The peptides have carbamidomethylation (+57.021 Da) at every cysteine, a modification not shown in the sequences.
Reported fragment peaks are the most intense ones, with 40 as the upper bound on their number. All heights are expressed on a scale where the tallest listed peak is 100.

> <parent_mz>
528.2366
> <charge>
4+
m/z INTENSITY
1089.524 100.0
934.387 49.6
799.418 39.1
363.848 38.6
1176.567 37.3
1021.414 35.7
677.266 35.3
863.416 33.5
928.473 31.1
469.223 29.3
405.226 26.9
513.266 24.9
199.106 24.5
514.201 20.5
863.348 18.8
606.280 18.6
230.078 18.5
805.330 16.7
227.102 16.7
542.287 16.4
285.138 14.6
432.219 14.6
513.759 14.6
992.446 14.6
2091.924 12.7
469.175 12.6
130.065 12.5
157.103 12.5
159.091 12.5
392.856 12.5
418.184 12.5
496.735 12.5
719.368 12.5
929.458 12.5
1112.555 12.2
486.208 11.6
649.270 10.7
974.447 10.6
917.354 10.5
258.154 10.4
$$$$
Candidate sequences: {"DNFHYWASPEGSLHFM[Oxidation]R": "99%"}
Modified residues: oxidation on M16 | Elemental formula: C96H128N26O27S | Theoretical neutral mass: 2108.9163 Da | Precursor mass error: +0.5 ppm | Explained intensity: 79% | Cleavages seen: 11 of 16 | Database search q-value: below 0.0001 | Protein: Calicin (CCIN, F1ST87) | Species: Sus scrofa | Observed mass: 2108.917 Da
Explained peaks: 469.22 -> y3, 606.28 -> y4, 719.37 -> y5, 863.42 -> y7, 432.22 -> y7^2+, 992.45 -> y8, 496.74 -> y8^2+, 1089.52 -> y9, 363.85 -> y9^3+, 1176.57 -> y10, 392.86 -> y10^3+, 230.08 -> b2, 514.20 -> b4, 677.27 -> b5, 863.35 -> b6, 934.39 -> b7, 1021.41 -> b8, 405.23 -> y3-64, 542.29 -> y4-64, 799.42 -> y7-64, 974.45 -> y8-18, 1112.56 -> y10-64, 917.35 -> b7-17, 486.21 -> a4, 649.27 -> a5, 199.11 -> PE-28 internal, 227.10 -> PE internal, 159.09 -> W immonium

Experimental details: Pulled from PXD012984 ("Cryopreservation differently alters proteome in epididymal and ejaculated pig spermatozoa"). In terms of species, the sample is from Sus scrofa domesticus. Recorded for this sample: material: spermatozoa. Digestion protease: trypsin. Analysis was carried out on TripleTOF 5600.